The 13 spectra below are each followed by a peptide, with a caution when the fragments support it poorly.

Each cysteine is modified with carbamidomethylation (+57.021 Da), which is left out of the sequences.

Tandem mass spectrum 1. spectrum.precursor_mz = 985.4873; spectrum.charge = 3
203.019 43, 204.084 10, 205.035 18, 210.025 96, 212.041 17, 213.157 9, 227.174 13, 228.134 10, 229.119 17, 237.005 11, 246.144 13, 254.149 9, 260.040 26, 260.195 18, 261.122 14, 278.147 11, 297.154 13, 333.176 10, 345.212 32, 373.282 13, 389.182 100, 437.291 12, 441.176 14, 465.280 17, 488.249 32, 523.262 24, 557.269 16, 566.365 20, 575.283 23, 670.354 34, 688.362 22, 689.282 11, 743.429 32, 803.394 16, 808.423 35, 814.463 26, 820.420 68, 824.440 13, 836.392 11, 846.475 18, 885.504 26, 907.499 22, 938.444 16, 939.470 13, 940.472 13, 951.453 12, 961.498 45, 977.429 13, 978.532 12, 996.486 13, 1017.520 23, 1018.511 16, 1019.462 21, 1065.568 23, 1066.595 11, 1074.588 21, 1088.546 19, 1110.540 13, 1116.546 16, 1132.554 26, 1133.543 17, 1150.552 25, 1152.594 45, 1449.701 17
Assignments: 961.498 = y10-NH3 | 1152.594 = y12 | 808.423 = y8 | 1150.552 = b23-H2O++ | 523.262 = y5 | 1017.520 = b10 | 1065.568 = y11 | 907.499 = y9 | 1088.546 = b11 | 1018.511 = y20++ | 978.532 = y10 | 228.134 = int. LGG
Rank 1: LAYDGRGNAVANNQDELSSAVTALGGFSR isolated at M+1 - 90%
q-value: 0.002
Order taken from the database: L1-A9, N12-L17, T22-L24, G25-R29

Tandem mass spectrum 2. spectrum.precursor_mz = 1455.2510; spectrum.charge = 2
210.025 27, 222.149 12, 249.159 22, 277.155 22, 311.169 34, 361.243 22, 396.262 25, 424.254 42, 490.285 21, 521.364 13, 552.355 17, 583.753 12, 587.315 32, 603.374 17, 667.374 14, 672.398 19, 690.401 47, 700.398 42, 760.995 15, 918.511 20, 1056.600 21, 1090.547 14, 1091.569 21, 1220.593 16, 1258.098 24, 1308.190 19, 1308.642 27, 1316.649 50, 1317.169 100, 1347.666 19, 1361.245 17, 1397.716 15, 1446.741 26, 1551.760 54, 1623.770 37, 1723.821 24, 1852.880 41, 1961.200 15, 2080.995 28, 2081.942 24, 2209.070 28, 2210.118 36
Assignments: 1551.760 = y14 | 1316.649 = y24++ | 690.401 = y6 | 424.254 = int. LPVN | 700.398 = b6 | 1852.880 = y17 | 311.169 = int. PVN | 587.315 = b5 | 2080.995 = y19 | 2209.070 = y20 | 1723.821 = y16 | 361.243 = y3 | 249.159 = a2 | 277.155 = b2 | 490.285 = y4 | 1056.600 = b9 | 918.511 = y8 | 1347.666 = y12 | 672.398 = y6-H2O | 603.374 = y5 | 1397.716 = b13-NH3 | 1090.547 = y10 | 667.374 = int. PVNIKD
Rank 1: YLPVNIKDIETAGFQEGDEVSLETLK isolated at M+1 - 99%
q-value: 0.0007
From protein: Large ribosomal subunit protein uL15c (RPL15, P25873)
Species: Arabidopsis thaliana
Order taken from the database: Y1-L2, P3-N5, D8-I9, T11-A12, G13-F14, Q15-E16, G17-D18, E19-V20, T24-K26

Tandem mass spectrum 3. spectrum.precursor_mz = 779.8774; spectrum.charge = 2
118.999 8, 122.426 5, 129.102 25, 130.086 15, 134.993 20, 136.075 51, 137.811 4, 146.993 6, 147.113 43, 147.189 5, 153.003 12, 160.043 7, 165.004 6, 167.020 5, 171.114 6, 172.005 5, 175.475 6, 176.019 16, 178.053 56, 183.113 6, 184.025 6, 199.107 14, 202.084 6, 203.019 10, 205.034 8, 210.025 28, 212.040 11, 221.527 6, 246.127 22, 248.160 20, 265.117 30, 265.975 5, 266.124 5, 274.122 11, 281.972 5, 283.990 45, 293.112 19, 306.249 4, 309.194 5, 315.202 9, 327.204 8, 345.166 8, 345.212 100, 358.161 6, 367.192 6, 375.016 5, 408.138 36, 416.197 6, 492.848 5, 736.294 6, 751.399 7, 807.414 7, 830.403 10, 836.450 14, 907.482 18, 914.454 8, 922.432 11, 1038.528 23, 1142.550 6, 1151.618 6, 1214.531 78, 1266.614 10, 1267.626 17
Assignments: 345.212 = y3 | 1214.531 = b11 | 136.075 = imm. Y | 147.113 = y1 | 408.138 = b3 | 265.117 = a2 | 129.102 = y1-H2O | 1038.528 = y10 | 248.160 = y2 | 293.112 = b2 | 907.482 = y9 | 130.086 = y1-NH3 | 199.107 = int. PT | 836.450 = y8 | 274.122 = int. MAA | 327.204 = y3-H2O | 1151.618 = y11 | 171.114 = int. GI | 358.161 = int. EDL
Rank 1: YEDLMAAGIIDPTK with a sodium ion in place of a proton (+21.982 Da) (unlocalised) - 90%

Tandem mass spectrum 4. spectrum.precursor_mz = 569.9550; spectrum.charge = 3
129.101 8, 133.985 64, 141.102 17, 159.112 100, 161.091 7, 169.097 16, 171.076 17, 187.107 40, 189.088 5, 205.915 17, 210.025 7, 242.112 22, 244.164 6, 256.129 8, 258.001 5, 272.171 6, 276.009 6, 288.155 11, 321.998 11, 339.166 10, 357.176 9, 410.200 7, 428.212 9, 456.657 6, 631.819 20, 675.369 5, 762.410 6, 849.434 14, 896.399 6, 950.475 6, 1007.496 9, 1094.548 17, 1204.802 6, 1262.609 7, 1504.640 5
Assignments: 159.112 = a2 | 187.107 = b2 | 631.819 = y13++ | 171.076 = int. TS-H2O | 1094.548 = y11 | 169.097 = b2-H2O | 849.434 = y8 | 288.155 = b3 | 1007.496 = y10 | 428.212 = b5-H2O | 357.176 = b4-H2O | 256.129 = int. SAP | 161.091 = int. TS-CO | 1262.609 = y13 | 272.171 = y2 | 762.410 = y7 | 950.475 = y9 | 675.369 = y6 | 189.088 = int. TS
Rank 1: SVTSAPASGTSSSSKTPR - 99%
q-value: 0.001
Peptide ends: one end was not made by the enzyme
Order taken from the database: S1-V2, S4-A5, P6-A7, S13-T16, P17-R18

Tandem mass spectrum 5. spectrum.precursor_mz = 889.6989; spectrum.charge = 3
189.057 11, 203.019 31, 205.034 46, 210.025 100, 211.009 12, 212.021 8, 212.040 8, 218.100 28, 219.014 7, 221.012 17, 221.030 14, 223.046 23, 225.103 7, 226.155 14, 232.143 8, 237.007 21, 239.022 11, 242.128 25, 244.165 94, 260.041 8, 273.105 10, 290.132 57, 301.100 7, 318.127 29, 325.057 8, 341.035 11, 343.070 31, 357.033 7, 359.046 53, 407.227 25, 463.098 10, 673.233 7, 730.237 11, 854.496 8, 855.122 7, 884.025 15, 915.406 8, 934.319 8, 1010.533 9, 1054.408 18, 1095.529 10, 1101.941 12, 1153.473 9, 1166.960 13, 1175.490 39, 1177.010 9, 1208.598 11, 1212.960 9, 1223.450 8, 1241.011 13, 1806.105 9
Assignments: 244.165 = y2 | 290.132 = a2 | 1175.490 = y19++ | 318.127 = b2 | 407.227 = y3 | 884.025 = precursor-NH3+++ | 226.155 = y2-H2O | 1166.960 = y19-NH3++ | 1241.011 = y20++ | 1101.941 = y18++ | 1208.598 = y9 | 1095.529 = y8 | 915.406 = y15++
Rank 1: WMFDEEEANGPDIWNTTWYPK with a calcium ion in place of two protons (+37.947 Da); the site is not settled - 40%

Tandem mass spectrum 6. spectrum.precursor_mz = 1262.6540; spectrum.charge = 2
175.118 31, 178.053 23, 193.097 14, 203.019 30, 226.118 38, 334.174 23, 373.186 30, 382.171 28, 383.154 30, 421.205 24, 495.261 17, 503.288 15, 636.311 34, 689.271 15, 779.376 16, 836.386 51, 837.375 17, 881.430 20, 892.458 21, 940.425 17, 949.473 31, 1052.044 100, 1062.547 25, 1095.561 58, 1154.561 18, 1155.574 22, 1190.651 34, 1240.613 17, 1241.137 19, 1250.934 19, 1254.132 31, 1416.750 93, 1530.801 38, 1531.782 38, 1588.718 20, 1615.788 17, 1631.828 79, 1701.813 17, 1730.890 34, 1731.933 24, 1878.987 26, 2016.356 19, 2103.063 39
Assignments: 1052.044 = y18++ | 1416.750 = y12 | 1631.828 = y14 | 1095.561 = y19++ | 836.386 = y7 | 2103.063 = y18 | 1530.801 = y13 | 226.118 = int. PQ | 1730.890 = y15 | 1190.651 = y10 | 636.311 = y5 | 949.473 = y8 | 175.118 = y1 | 373.186 = int. PQF | 1062.547 = y9 | 421.205 = b4 | 334.174 = b3 | 892.458 = b8 | 193.097 = a2
Rank 1: GYISPQFVTNPEKLLAEFENAR isolated at M+1 - 99%
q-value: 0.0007
Order taken from the database: G1-I3, P5-F7, P11-E12, A16-E17, F18-A21

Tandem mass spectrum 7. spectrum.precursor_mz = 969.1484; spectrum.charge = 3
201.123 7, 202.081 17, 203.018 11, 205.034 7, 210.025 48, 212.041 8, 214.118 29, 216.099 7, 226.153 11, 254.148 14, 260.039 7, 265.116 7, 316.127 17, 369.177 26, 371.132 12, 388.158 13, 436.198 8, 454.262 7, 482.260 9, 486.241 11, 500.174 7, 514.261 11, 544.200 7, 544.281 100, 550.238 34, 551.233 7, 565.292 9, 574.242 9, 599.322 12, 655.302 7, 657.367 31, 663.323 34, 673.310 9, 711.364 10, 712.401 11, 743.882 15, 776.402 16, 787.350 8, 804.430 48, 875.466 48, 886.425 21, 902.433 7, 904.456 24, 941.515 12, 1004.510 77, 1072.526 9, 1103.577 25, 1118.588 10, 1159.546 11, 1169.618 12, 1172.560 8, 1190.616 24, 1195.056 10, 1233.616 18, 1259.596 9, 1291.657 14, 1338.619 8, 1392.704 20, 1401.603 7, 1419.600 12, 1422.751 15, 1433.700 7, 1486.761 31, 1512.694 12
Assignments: 544.281 = y5 | 1004.510 = y9 | 875.466 = y8 | 804.430 = y7 | 657.367 = y6 | 1103.577 = y10 | 1190.616 = y11 | 1392.704 = y13 | 1291.657 = y12 | 1512.694 = b14 | 1172.560 = b22-NH3++
Rank 1: GMKSENEKFAGGLYTTSVEAFIPNTGR isolated at M+1 - 90%
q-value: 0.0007
Order taken from the database: G1-Y14, P23-R27

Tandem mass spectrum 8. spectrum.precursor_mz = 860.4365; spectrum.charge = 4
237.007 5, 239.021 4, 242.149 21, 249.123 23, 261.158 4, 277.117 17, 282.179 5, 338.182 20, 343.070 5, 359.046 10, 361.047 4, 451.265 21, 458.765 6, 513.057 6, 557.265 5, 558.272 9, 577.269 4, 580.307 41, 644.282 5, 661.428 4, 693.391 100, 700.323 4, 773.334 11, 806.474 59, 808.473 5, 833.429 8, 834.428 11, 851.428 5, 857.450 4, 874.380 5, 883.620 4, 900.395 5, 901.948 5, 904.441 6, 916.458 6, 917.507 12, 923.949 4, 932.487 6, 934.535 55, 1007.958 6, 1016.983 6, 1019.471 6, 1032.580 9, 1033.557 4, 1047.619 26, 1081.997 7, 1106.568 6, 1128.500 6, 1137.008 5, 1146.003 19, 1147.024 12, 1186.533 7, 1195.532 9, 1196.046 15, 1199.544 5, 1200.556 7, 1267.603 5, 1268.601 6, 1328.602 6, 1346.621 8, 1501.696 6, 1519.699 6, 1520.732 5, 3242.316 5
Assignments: 693.391 = y5 | 806.474 = y6 | 934.535 = y7 | 580.307 = y4 | 1047.619 = y8 | 249.123 = a2 | 451.265 = y3 | 242.149 = int. LQ | 338.182 = y2 | 1146.003 = b20++ | 277.117 = b2 | 917.507 = y7-NH3 | 1195.532 = b21++ | 558.272 = b4-H2O | 1346.621 = b11 | 1200.556 = b10 iso1 | 1186.533 = b21-H2O++ | 1128.500 = b9 | 1328.602 = b11-H2O | 1016.983 = b18++ | 458.765 = y7-H2O++ | 1007.958 = b18-H2O++ | 1137.008 = b20-H2O++ | 1199.544 = b10 | 851.428 = y14-H2O++ | 923.949 = b16++ | 261.158 = int. FL | 700.323 = b12-H2O++
Rank 1: EFLWQEGHTAFATKAEADEEVLQILELYR isolated at M+2 - 99%
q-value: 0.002
Order taken from the database: E1-F2, L3-T9, A12-E16, A17-D18, Y28-R29

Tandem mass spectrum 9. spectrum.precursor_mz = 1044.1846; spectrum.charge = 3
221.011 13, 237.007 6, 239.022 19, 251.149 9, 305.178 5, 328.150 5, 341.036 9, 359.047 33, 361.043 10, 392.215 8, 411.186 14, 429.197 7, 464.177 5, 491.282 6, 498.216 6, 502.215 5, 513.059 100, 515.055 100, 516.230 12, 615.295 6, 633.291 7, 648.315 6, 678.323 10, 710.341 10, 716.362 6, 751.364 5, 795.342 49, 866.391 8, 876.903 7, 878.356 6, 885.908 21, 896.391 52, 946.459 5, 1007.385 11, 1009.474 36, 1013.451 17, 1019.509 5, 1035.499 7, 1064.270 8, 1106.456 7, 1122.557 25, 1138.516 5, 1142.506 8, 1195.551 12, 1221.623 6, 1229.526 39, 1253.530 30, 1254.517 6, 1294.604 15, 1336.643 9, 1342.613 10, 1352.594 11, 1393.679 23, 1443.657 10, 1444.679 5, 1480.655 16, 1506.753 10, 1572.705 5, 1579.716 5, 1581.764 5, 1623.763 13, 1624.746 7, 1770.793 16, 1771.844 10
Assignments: 896.391 = y7 | 795.342 = y6 | 1009.474 = y8 | 1122.557 = y9 | 1393.679 = b12 | 1294.604 = b11 | 1623.763 = y14 | 678.323 = b5 | 1506.753 = b13 | 251.149 = b2 | 1336.643 = y11 | 1221.623 = y10 | 1138.516 = b9
Rank 1: LHYYTPTFDGVVIGTEDVLITPFTCDR isolated at M+1 - 99%
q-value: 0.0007
Order taken from the database: L1-H2, Y3-T5, P6-D9, G10-V11, G14-E16, P22-R27

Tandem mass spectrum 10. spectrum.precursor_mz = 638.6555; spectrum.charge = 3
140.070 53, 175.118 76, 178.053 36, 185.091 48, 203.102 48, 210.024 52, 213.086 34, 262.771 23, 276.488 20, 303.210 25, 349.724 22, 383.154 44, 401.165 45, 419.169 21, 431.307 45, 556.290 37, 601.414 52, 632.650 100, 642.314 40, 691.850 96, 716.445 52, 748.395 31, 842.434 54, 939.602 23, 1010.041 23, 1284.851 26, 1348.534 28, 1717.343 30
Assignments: 632.650 = precursor-H2O+++ | 691.850 = y13++ | 175.118 = y1 | 842.434 = y16++ | 601.414 = y5 | 716.445 = y6 | 203.102 = a2 | 401.165 = b4-H2O | 431.307 = y3 | 642.314 = y12++ | 213.086 = b2-H2O | 748.395 = y14++ | 303.210 = y2 | 349.724 = y6-H2O++ | 419.169 = b4
Rank 1: ETSTIVGDGSTQDAVKKR + a sodium ion in place of a proton (+21.982 Da) (site open) - 90%
From protein: Chaperonin 60 subunit beta 1, chloroplastic (CPN60B1, P21240)
Species: Arabidopsis thaliana

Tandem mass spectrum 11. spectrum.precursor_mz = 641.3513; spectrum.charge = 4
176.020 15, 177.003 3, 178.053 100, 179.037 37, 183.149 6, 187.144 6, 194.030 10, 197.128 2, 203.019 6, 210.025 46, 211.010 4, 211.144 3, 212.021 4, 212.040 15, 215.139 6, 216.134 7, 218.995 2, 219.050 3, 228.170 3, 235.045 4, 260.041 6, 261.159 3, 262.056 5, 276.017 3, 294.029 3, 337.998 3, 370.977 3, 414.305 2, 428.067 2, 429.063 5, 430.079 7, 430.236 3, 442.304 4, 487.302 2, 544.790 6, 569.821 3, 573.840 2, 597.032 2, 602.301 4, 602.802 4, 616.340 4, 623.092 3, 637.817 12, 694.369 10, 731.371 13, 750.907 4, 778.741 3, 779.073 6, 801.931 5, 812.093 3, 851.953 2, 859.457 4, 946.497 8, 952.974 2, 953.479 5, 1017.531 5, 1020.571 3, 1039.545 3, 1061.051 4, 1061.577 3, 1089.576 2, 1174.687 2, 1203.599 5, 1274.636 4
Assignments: none
Rank 1: no reliable match

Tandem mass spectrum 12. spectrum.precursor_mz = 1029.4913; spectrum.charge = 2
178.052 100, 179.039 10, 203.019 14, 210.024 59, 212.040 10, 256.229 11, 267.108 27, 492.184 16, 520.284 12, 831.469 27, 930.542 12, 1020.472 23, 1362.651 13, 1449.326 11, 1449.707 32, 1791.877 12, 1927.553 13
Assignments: 1449.707 = y13 | 267.108 = b2 | 831.469 = y7 | 1020.472 = precursor-H2O++ | 492.184 = b5-H2O | 1362.651 = y12 | 520.284 = y4 | 1791.877 = y17 | 930.542 = y8
Rank 1: EHN[Deamidated]GAVSGMEDVPITPFTR - 55%; alternatively EHNGAVSGMEDVPITPFTR isolated at M+1 - 35%

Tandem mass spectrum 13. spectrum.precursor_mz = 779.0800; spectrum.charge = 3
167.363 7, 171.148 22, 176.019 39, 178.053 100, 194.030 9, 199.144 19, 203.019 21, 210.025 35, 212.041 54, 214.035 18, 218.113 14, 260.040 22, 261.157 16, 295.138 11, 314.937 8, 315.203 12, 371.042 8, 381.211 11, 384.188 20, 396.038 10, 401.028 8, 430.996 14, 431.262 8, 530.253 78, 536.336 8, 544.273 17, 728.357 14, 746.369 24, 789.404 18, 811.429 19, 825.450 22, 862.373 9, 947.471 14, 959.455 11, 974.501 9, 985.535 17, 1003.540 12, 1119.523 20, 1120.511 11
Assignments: 171.148 = a2 | 1119.523 = y11 | 199.144 = b2 | 789.404 = y7 | 985.535 = b9-H2O | 261.157 = y2 | 947.471 = y9 | 1003.540 = b9 | 431.262 = y4
Rank 1: VVLTKEMTTIVGDGTTQEAVNK isolated at M+1 - 90%
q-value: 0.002
Order taken from the database: L3-T9, I10-V11, G12-D13, G14-T15, T16-E18, A19-V20, N21-K22

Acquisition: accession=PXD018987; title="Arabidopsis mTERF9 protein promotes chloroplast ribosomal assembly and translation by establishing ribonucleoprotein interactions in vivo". Species sampled: Arabidopsis thaliana. Proteins were cut into peptides with trypsin. Acquired on Q Exactive.